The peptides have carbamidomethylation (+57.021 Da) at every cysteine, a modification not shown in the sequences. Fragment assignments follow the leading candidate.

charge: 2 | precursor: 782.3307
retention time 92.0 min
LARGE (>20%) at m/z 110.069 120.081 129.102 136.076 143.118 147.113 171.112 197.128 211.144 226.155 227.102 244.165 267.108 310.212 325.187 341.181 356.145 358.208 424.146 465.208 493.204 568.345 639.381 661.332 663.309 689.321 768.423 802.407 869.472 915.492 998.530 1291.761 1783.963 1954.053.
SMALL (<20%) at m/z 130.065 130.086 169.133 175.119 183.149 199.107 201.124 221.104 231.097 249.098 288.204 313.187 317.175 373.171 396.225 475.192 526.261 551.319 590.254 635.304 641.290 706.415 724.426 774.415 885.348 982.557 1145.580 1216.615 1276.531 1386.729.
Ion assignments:
| m/z | ion |
|---|---|
| 136.076 | imm(Y) |
| 175.119 | y1 |
| 526.261 | y4 |
| 641.290 | y5 |
| 1276.531 | y10 |
Candidate: WTYEVEDDYTSR
Confidence: 0.90
Other candidates: none
Modifications: none | Chemical formula: C69H94N16O26 | Precursor mass error: -3.6 ppm | Bonds covered: 4 of 11 | Protein: Ig-like domain-containing protein (A0A5K4FAN4) | Species: Schistosoma mansoni | Order not fixed by the main ion series: W1-T2, Y3-D7, Y9-S11

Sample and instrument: Source species: Schistosoma mansoni. Digestion of the proteins employed trypsin.